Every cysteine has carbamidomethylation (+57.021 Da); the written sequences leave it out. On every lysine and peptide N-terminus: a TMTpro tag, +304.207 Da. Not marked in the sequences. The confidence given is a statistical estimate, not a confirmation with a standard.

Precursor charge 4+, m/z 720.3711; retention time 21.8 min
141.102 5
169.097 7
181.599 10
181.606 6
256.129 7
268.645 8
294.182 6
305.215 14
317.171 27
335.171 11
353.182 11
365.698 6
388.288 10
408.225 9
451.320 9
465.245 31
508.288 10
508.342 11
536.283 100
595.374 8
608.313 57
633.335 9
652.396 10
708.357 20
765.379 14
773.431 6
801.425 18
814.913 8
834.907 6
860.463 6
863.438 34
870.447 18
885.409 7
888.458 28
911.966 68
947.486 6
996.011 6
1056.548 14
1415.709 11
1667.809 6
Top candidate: CAPPASPAPPVNPATADAAGSGSGK with a sodium ion in place of a proton (+21.982 Da) (unlocalised) (fairly high)
Source protein: Phostensin (Ppp1r18, Q8BQ30)
Precursor neutral mass: 2877.455 Da
Fragment assignments: 141.102 is int AP-CO, 169.097 is int AP, 256.129 is int PAS, 294.182 is int PPV, 305.215 is whole tag, 353.182 is int PPAS, 408.225 is int PPVN, 451.320 is y1+, 465.245 is b1+, 508.288 is a2+, 508.342 is y2+, 536.283 is b2+, 595.374 is y3+, 633.335 is b3+, 652.396 is y4+, 708.357 is y13++, 765.379 is y14++, 773.431 is a5+, 801.425 is b5+, 814.913 is y15++, 860.463 is a6+, 863.438 is y16++, 870.447 is b6-H2O+, 888.458 is b6+, 911.966 is y17++, 947.486 is y18++, 996.011 is y19++, 1056.548 is b8+, 1415.709 is y13+

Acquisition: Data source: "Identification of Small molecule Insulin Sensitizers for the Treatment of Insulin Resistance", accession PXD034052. The sample originates from Mus musculus. Reduction, alkylation, SP3 cleanup, trypsin/Lys-C digestion, TMTpro-16plex labelling, pooling, basic pH reverse-phase fractionation (24 fractions, 12 analysed), stage-tip desalting, LC-MS/MS on Orbitrap Eclipse. The peptides come from proteins digested with trypsin. Fragmentation by HCD; spectra measured on Orbitrap Eclipse.